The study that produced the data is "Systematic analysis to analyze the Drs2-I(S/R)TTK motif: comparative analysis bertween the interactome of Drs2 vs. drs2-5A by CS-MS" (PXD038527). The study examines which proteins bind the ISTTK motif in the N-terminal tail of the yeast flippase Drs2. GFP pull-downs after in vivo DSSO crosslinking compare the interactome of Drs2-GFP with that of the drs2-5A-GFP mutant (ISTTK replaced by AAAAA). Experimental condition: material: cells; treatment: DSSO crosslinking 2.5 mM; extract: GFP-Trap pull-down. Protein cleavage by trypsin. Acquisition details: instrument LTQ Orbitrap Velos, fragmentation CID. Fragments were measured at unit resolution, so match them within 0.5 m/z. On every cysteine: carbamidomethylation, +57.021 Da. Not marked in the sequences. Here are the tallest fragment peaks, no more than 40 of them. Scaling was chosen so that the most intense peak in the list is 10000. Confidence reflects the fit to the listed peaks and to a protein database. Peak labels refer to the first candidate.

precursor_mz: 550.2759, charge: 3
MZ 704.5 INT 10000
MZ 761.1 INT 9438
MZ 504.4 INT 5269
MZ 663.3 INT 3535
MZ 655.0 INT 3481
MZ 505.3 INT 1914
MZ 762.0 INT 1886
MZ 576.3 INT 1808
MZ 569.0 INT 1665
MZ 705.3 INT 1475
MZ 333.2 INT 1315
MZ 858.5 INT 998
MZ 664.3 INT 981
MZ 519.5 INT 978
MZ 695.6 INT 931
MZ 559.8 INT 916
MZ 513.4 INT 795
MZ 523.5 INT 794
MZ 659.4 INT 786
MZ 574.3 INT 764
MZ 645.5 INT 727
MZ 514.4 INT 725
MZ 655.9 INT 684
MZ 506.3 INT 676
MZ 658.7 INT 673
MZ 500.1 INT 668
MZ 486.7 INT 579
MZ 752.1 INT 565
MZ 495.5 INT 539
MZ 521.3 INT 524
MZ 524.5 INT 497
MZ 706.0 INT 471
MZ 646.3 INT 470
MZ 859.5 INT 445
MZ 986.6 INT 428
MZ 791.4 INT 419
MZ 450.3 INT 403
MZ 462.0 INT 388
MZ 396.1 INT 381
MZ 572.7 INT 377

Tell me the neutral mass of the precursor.
1647.806 Da, obtained as 3 × (m/z − 1.00728).

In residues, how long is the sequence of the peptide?
16 residues in total.

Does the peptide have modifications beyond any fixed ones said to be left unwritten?
No, nothing to report.

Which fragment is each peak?
333.2: y3 | 505.3: y5 | 576.3: y6 | 663.3: y7 | 791.4: y8 | 504.4: y10²⁺ | 569.0: y11²⁺ | 655.0: y13²⁺ | 704.5: y14²⁺ | 761.1: y15²⁺ | 513.4: b5 | 858.5: b8 | 986.6: b9 | 559.8: y11-H2O²⁺ | 506.3: y5 iso1 | 664.3: y7 iso1 | 859.5: b8 iso1

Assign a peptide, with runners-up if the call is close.
KLVGDESEKSAGDASR, 0.99

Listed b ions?
b5, b8 and b9.